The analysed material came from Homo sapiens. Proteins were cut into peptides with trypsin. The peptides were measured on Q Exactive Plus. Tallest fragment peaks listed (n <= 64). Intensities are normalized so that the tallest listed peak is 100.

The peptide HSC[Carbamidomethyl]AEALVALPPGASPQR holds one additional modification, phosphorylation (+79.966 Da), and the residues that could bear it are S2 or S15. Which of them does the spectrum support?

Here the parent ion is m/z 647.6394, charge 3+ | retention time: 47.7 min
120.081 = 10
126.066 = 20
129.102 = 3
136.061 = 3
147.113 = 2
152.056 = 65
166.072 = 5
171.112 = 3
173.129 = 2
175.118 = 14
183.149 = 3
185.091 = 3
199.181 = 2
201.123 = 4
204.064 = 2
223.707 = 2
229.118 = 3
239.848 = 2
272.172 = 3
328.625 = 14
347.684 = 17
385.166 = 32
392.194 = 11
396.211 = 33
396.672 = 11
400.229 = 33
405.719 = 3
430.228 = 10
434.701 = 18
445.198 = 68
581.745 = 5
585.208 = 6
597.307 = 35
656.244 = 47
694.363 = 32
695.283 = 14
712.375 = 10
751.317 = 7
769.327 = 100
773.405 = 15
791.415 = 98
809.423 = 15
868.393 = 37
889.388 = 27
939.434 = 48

It is on S15, making the peptide HSC[Carbamidomethyl]AEALVALPPGAS[Phospho]PQR. The signal assigned to y8^2+ at 445.198, b7 at 769.327 and b9 at 939.434 is compatible with S15 and not with S2.

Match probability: 0.99
Annotated peaks: 769.327: b7, 791.415: y8-H3PO4, 445.198: y8^2+, 939.434: b9, 656.244: b6, 868.393: b8, 597.307: y6-H3PO4, 396.211: y8-H3PO4^2+, 400.229: y3, 385.166: b7^2+, 694.363: y7-H3PO4, 889.388: y8, 434.701: b8^2+, 347.684: y7-H3PO4^2+, 695.283: y6, 175.118: y1, 328.625: b6^2+, 396.672: y7^2+, 751.317: b7-H2O, 585.208: b5, 171.112: internal VA